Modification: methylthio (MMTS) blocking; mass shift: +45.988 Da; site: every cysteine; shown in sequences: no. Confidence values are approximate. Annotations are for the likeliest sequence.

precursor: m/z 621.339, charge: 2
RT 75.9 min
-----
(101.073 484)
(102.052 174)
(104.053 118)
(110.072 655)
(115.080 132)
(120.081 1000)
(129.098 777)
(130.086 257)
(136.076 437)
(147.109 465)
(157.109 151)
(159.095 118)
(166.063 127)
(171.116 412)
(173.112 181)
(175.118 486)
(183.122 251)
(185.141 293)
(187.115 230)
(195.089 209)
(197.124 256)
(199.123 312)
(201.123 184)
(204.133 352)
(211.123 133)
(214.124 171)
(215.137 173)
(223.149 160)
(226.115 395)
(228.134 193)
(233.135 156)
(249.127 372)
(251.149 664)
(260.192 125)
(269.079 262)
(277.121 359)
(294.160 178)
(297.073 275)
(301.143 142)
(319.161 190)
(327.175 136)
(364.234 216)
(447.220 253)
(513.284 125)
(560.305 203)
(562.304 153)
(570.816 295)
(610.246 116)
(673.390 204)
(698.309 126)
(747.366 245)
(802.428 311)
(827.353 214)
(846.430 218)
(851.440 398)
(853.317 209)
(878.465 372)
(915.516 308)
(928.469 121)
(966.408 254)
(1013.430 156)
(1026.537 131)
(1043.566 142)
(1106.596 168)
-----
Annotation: y2 +GK 204.133 | y3 +D 319.161 | y4 +Q 447.220 | y5 +I 560.305 | y6 +L 673.390 | y7 +E 802.428 | y8 +L 915.516 | y9 +Q 1043.566 | y10++ +P 570.816 | y1-NH3 130.086 | y9-NH3 1026.537 | y9-H2O++ 513.284 | y10-NH3++ 562.304
Best candidate: TPQLELIQDGK
Estimated probability: 99%
Modifications: none; Formula: C54H92N14O19; Share of listed intensity explained: 17%; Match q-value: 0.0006; Protein: Erythrocyte membrane protein band 4.1 like 2 (EPB41L2, A0A8V0XPT4); Neutral mass: 1240.663 Da

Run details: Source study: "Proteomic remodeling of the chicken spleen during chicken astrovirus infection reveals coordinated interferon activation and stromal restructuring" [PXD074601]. Organism(s): Gallus gallus. The sample: strain: specific-pathogen-free White Leghorn; material: spleen; time: 4 days post-infection. Proteins were subjected to digestion with trypsin. Instrument: Q Exactive.